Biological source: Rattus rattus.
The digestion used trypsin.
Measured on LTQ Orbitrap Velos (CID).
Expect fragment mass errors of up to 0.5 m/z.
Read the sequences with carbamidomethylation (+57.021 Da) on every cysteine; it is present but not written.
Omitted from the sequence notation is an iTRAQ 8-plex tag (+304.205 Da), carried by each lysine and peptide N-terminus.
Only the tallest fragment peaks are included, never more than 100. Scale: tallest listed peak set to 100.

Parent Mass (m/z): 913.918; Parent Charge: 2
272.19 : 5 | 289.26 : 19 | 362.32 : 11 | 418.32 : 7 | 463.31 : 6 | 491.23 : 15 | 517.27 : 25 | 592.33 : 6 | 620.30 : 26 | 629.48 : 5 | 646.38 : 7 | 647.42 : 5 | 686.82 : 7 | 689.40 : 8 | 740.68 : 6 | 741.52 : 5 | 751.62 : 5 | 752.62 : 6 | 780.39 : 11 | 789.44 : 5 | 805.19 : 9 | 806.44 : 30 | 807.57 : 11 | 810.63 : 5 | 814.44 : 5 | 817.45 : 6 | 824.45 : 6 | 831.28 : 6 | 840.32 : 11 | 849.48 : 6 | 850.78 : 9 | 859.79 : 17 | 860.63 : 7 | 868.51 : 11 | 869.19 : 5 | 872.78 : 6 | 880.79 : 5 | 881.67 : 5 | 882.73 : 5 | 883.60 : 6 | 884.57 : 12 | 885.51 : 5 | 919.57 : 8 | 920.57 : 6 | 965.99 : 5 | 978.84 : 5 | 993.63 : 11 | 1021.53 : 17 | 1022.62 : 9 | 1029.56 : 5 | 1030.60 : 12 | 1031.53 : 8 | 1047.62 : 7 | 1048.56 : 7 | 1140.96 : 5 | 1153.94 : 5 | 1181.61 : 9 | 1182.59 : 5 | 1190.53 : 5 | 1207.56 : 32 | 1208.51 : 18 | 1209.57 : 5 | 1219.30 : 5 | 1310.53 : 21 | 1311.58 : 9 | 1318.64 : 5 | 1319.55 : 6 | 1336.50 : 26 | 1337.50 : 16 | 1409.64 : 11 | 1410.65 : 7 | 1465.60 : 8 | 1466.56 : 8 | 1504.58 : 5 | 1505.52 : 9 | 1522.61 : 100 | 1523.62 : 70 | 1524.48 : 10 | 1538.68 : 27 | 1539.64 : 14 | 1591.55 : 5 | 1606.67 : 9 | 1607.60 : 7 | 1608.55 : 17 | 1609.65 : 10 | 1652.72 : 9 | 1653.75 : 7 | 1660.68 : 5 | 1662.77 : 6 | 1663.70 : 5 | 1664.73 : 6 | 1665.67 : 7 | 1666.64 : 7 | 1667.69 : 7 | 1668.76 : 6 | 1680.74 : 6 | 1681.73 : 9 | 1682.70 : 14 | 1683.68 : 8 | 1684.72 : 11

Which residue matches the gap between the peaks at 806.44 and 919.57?
The spacing of 113.13 matches leucine or isoleucine (L/I), whose residue mass is 113.08.

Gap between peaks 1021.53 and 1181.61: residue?
Difference 160.08, in line with cysteine (C) with carbamidomethylation (residue mass 160.03).

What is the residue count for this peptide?
A total of 12 residues.

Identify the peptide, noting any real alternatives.
GEECQLCEVENR
Reliability: high

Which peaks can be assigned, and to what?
[(1207.56, "y9"), (806.44, "y6"), (1538.68, "b10"), (620.30, "b3"), (1336.50, "y10"), (517.27, "y4"), (1310.53, "b8"), (289.26, "y2"), (1208.51, "y9 M+1"), (1021.53, "b6"), (1337.50, "y10 M+1"), (491.23, "b2"), (1539.64, "b10 M+1"), (1409.64, "b9"), (780.39, "b4"), (807.57, "y6 M+1"), (362.32, "b1"), (1311.58, "b8 M+1"), (1181.61, "b7"), (1652.72, "b11"), (1022.62, "b6 M+1"), (1466.56, "y11 M+1"), (919.57, "y7"), (1465.60, "y11"), (1410.65, "b9 M+1"), (1047.62, "y8"), (1653.75, "b11 M+1"), (646.38, "y5"), (418.32, "y3"), (592.33, "a3"), (1319.55, "y10-NH3"), (920.57, "y7 M+1"), (463.31, "a2"), (1190.53, "y9-NH3"), (1182.59, "b7 M+1"), (1029.56, "y8-H2O"), (272.19, "y2-NH3"), (1318.64, "y10-H2O")]

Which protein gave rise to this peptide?
Attractin (Atrn, Q99J86, Rattus norvegicus), residues 1137 to 1148.